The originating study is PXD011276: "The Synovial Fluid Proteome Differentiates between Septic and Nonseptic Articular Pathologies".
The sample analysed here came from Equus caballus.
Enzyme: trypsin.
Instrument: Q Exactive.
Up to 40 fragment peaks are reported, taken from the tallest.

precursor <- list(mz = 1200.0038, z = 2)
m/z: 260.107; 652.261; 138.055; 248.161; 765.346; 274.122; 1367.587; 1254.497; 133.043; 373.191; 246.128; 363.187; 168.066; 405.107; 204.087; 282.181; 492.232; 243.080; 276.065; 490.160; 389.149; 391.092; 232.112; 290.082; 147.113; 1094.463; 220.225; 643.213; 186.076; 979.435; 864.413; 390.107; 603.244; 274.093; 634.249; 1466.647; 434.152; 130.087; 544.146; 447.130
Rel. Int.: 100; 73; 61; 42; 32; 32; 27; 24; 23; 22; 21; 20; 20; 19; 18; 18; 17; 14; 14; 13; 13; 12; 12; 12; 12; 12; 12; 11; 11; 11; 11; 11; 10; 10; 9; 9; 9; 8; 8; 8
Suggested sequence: VC(+57.02)IC(+57.02)DNGNVLC(+57.02)DDVIC(+57.02)EDTK, 99%
Molecular formula: C94H155N27O38S4 | Monoisotopic mass: 2397.9909 Da | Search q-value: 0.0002 | Protein match: Collagen type I alpha 1 chain (COL1A1, A0A9L0RB71) | Residues: 52-71
Fragment assignments: 260.107 is b2 | 652.261 is y5 | 248.161 is y2 | 765.346 is y6 | 274.122 is int C(+57.02)I | 1367.587 is y11 | 1254.497 is y10 | 133.043 is immonium C(cam) | 373.191 is b3 | 246.128 is int C(+57.02)I-CO | 363.187 is y3 | 405.107 is int C(+57.02)ED | 492.232 is y4 | 276.065 is int C(+57.02)D | 490.160 is int C(+57.02)DDV | 389.149 is int IC(+57.02)D | 391.092 is int C(+57.02)DD | 232.112 is a2 | 290.082 is int C(+57.02)E | 147.113 is y1 | 1094.463 is y9 | 979.435 is y8 | 864.413 is y7 | 390.107 is int C(+57.02)DN | 634.249 is y5-H2O | 1466.647 is y12 | 434.152 is int C(+57.02)IC(+57.02) | 130.087 is y1-NH3 | 447.130 is int C(+57.02)DNG